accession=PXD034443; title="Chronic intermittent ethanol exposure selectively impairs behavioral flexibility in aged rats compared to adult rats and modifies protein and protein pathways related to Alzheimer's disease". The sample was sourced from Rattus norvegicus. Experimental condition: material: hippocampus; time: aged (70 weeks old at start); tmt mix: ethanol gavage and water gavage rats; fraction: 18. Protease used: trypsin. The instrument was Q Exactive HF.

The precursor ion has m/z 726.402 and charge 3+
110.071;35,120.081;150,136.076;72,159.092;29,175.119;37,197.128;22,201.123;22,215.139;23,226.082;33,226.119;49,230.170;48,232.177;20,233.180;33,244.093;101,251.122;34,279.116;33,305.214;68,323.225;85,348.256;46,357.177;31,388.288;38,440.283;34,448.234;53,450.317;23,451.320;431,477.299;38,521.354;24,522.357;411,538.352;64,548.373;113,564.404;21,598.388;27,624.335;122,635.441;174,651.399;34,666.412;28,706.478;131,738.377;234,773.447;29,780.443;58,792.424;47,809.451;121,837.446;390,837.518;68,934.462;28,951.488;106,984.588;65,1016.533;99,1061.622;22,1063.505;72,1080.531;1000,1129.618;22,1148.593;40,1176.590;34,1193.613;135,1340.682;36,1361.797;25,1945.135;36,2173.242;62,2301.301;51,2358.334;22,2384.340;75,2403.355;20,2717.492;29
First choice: [+304.2071]-TAM[+15.9949]NVNEIFMAIAK[+304.2071] (moderate, 80%) / [+304.2071]-TSMNVNEIFMAIAK[+304.2071] (very low, 15%)
The fragments do not clearly separate these candidates.
What each peak is, taking the likeliest candidate: 120.081 is F immonium, 226.082 is internal NE-H2O, 244.093 is internal NE, 251.122 is internal FM-CO, 279.116 is internal FM, 305.214 is cleaved tag, 357.177 is internal NEI, 451.320 is y(1), 477.299 is b(2), 522.357 is y(2), 624.335 is b(3), 635.441 is y(3), 706.478 is y(4), 738.377 is b(4), 773.447 is b(5)-CH4SO, 809.451 is a(5), 837.446 is b(5), 837.518 is y(5), 934.462 is b(6)-NH3, 951.488 is b(6), 984.588 is y(6), 1016.533 is b(7)-CH4SO, 1063.505 is b(7)-NH3, 1080.531 is b(7), 1129.618 is b(8)-CH4SO, 1176.590 is b(8)-NH3, 1193.613 is b(8), 1340.682 is b(9)